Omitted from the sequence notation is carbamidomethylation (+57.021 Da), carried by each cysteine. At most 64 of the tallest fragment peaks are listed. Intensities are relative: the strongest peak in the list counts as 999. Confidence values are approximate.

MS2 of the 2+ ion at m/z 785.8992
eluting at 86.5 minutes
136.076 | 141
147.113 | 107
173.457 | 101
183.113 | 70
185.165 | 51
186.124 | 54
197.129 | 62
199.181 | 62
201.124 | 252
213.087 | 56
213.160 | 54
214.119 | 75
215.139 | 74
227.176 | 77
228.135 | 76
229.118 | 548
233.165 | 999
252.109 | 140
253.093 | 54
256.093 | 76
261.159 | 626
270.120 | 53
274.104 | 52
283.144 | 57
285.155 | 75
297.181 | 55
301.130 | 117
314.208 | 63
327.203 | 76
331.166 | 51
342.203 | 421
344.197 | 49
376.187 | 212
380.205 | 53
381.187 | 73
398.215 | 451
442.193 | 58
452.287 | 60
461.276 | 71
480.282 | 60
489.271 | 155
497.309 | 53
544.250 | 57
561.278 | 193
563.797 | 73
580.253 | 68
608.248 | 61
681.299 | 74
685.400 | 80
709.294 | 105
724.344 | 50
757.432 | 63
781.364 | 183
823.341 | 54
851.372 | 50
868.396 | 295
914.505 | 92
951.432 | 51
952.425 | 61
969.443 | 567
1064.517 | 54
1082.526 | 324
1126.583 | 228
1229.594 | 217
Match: IDIFLTSGYYHNK (confidence 0.99)
Calculated monoisotopic mass: 1569.7827 Da | Error: +0.7 ppm | Intensity explained: 62% | Cleavages seen: 11 of 12 | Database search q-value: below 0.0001 | Protein match: TonB-dependent receptor plug domain protein (HMPREF0397_0113, D5RA78) | Protein's organism: Fusobacterium nucleatum | Precursor neutral mass: 1569.784 Da
What each peak is: 261.159 y2, 969.443 y8, 229.118 b2, 398.215 y3, 342.203 b3, 1082.526 y9, 868.396 y7, 201.124 a2, 1229.594 y10, 376.187 internal DIF, 561.278 y4, 781.364 y6, 489.271 b4, 136.076 Y immonium, 252.109 internal HN, 301.130 internal YH, 147.113 y1, 215.139 internal LT, 381.187 y3-NH3, 461.276 a4, 314.208 a3, 197.129 internal LT-H2O, 952.425 y8-NH3, 544.250 y4-NH3, 1064.517 y9-H2O, 380.205 y3-H2O, 951.432 y8-H2O, 851.372 y7-NH3, 724.344 y5

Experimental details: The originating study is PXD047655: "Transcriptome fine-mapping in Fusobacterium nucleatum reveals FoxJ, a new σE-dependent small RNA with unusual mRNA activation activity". This one is from Fusobacterium nucleatum subsp. nucleatum ATCC 23726. Enzyme: trypsin. Fragmentation: HCD; instrument: Orbitrap Fusion.